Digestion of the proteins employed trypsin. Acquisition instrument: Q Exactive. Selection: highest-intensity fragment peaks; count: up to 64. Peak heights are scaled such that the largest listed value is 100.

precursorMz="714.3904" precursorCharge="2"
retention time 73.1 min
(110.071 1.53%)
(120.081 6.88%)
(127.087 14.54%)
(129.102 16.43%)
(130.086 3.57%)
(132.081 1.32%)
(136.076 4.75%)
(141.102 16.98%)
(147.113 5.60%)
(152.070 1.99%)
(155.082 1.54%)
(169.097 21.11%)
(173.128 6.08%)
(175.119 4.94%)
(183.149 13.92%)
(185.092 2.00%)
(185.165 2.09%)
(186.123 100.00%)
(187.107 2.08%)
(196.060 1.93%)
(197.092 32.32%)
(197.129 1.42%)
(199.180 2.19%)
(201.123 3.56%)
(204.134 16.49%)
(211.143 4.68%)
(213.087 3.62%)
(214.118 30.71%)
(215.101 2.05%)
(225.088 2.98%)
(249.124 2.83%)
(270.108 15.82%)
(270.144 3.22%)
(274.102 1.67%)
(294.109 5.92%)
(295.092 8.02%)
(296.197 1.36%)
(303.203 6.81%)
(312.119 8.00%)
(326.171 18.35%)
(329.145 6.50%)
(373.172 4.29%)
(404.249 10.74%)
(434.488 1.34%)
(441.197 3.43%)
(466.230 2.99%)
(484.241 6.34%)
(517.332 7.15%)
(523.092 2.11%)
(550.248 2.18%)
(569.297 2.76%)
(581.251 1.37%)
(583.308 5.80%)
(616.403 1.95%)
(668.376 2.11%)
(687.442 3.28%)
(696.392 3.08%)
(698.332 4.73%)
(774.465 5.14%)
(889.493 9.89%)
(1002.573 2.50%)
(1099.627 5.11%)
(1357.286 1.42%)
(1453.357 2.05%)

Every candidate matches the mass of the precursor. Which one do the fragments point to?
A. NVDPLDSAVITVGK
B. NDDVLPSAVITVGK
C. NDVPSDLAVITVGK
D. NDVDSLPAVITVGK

A.

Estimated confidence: 0.99
Ions assigned:
- y1-18, 129.102
- y1-17, 130.086
- y1, 147.113
- internal TV-28, 173.128
- internal PL-28, 183.149
- internal DP-28, 185.092
- a2, 186.123
- y2-17, 187.107
- b2-17, 197.092
- internal TV, 201.123
- y2, 204.134
- internal PL, 211.143
- internal DP, 213.087
- b2, 214.118
- internal VD, 215.101
- internal DSA, 274.102
- y3, 303.203
- b3-17, 312.119
- internal DPL, 326.171
- b3, 329.145
- internal DSAV, 373.172
- y4, 404.249
- internal DPLD, 441.197
- internal PLDSA, 484.241
- y5, 517.332
- internal PLDSAV, 583.308
- y6, 616.403
- y7, 687.442
- y8, 774.465
- y9, 889.493
- y10, 1002.573
- y11, 1099.627